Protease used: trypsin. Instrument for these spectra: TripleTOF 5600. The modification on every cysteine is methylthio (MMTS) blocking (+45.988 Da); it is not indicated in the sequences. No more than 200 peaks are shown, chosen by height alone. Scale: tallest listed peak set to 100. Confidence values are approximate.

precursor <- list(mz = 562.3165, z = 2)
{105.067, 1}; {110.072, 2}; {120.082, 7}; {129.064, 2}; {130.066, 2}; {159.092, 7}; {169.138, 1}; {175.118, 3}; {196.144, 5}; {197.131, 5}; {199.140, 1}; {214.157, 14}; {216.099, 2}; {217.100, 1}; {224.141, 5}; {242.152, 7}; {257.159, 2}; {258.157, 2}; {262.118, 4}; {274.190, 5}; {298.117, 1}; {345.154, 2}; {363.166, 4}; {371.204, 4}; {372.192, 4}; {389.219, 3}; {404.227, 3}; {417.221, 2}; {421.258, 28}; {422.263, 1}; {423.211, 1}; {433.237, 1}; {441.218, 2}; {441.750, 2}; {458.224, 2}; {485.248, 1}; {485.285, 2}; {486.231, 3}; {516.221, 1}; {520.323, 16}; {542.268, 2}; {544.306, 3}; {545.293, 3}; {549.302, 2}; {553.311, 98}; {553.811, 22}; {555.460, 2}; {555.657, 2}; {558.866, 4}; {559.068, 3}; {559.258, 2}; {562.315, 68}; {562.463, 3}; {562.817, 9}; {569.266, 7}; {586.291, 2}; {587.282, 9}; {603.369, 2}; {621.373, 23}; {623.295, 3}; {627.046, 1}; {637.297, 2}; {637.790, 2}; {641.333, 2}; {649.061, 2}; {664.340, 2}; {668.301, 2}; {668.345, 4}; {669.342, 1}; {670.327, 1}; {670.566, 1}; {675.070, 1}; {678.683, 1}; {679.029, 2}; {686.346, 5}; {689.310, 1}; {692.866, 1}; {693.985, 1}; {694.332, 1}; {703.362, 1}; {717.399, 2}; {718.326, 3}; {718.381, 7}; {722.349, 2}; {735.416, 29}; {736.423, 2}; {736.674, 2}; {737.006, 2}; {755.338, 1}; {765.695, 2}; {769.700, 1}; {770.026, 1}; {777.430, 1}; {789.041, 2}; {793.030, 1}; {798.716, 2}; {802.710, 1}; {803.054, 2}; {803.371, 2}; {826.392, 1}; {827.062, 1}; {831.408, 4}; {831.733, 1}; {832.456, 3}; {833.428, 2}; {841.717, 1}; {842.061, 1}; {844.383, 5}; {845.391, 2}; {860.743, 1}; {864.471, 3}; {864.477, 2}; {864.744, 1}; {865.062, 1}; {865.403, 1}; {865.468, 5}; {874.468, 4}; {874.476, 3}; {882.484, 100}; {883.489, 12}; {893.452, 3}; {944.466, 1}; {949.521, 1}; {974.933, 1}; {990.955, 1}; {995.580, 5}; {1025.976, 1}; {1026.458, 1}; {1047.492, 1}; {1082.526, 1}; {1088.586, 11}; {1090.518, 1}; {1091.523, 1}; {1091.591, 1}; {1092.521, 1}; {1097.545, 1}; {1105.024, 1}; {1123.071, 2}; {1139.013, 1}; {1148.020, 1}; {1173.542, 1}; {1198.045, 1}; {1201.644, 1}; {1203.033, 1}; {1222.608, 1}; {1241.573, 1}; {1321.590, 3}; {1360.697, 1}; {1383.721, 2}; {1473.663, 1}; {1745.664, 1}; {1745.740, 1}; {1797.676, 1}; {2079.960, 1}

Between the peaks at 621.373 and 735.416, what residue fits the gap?
The separation is 114.043, consistent with asparagine (N) at residue mass 114.043.

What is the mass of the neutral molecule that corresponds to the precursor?
By the relation M = (m/z − 1.00728) × 2, M is 1122.618 Da.

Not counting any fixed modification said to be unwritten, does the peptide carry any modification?
No, nothing to report.

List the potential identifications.
#1 QIFNTVFVR (prob. 0.99)

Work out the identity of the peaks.
ion	m/z
imm. F	120.082
y1+	175.118
a2+	214.157
int NT	216.099
b2-H2O+	224.141
b2+	242.152
y2-NH3+	257.159
int FN	262.118
y2+	274.190
int FNT-H2O	345.154
int FNT	363.166
b3-H2O+	371.204
b3-NH3+	372.192
b3+	389.219
y3-NH3+	404.227
y3+	421.258
y3+ M+1	422.263
y7-NH3++	433.237
y7++	441.750
b4-H2O+	485.248
b4-NH3+	486.231
y4+	520.323
prec-H2O++	553.311
prec-H2O++ M+1	553.811
prec++	562.315
prec++ M+1	562.817
b5-H2O+	586.291
b5-NH3+	587.282
y5-H2O+	603.369
y5+	621.373
b6-NH3+	686.346
b6+	703.362
y6-H2O+	717.399
y6-NH3+	718.381
y6+	735.416
y6+ M+1	736.423
b7-NH3+	833.428
y7-H2O+	864.471
y7-NH3+	865.468
y7+	882.484
y7+ M+1	883.489
b8+	949.521
y8+	995.580

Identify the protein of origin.
60S ribosomal protein L7, putative (Tb07.43M14.130, Q57V35), residues 125 to 133; it is shared, with other genes numbering 1.

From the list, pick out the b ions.
b2, b3, b6 and b8.

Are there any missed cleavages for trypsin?
No site was missed.

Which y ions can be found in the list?
y1, y2, y3, y4, y5, y6, y7 and y8.